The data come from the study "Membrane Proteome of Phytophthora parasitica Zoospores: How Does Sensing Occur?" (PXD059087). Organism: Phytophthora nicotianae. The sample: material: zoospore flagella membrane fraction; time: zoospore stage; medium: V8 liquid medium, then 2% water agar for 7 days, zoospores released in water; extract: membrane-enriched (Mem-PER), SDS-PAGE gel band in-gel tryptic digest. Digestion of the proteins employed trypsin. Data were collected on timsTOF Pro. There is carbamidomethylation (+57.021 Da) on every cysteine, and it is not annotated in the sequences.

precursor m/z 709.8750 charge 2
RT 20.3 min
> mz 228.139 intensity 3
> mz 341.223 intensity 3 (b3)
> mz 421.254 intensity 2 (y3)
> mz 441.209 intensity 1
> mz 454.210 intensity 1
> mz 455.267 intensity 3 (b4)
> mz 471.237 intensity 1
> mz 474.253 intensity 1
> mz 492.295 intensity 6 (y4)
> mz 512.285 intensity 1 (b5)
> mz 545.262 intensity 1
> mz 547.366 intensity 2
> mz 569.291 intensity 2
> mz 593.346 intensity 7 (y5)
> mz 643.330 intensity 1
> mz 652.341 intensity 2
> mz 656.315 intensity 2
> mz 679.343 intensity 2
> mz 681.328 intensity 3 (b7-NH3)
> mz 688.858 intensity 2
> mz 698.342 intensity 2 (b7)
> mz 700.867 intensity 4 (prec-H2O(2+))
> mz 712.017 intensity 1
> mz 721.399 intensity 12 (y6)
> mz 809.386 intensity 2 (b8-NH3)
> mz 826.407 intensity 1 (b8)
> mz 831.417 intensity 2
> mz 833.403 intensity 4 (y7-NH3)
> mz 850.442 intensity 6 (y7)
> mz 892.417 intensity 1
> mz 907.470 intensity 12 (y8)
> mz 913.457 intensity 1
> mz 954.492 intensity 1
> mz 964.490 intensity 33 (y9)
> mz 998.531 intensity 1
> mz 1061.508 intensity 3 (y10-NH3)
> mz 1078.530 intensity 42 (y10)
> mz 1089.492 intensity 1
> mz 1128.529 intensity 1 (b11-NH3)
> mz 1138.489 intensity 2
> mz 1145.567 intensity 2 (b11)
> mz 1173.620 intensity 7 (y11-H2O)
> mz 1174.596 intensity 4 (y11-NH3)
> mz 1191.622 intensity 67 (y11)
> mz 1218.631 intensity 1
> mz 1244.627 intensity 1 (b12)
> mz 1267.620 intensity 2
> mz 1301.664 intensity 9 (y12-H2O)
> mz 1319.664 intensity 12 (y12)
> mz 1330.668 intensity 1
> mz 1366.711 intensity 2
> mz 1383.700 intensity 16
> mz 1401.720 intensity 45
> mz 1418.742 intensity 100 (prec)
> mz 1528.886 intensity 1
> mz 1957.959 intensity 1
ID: VQLNGGEQTAFVR
Match probability: 99%
Lower-ranked matches: none
Molecular formula: C61H99N19O20; Error: +2.9 ppm; Cleavages seen: 12 of 12; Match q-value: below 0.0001; Observed mass: 1417.735 Da